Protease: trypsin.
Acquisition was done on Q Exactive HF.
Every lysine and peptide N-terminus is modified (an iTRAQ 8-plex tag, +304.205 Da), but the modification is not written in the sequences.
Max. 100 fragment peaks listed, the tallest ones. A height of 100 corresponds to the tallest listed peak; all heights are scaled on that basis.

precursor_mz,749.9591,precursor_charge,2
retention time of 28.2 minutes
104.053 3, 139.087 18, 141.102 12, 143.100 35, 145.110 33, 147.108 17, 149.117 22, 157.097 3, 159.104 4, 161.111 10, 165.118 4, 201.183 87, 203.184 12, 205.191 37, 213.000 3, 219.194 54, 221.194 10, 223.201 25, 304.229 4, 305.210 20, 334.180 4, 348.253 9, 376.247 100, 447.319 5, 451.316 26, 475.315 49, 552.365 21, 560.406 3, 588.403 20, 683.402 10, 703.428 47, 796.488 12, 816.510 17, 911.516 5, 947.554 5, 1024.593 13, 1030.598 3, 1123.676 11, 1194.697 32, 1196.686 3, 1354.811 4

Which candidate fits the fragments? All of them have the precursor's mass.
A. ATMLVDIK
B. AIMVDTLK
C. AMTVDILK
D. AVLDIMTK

Pick D, AVLDIMTK.

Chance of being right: 99%
Identified fragments: y1 at 451.316; y2 at 552.365; y3 at 683.402; y4 at 796.488; y5 at 911.516; y6 at 1024.593; y7 at 1123.676; b1 at 376.247; b2 at 475.315; b3 at 588.403; b4 at 703.428; b5 at 816.510; b6 at 947.554; b7-H2O at 1030.598; a1 at 348.253; a2 at 447.319; a3 at 560.406; imm M at 104.053; cleaved tag at 305.210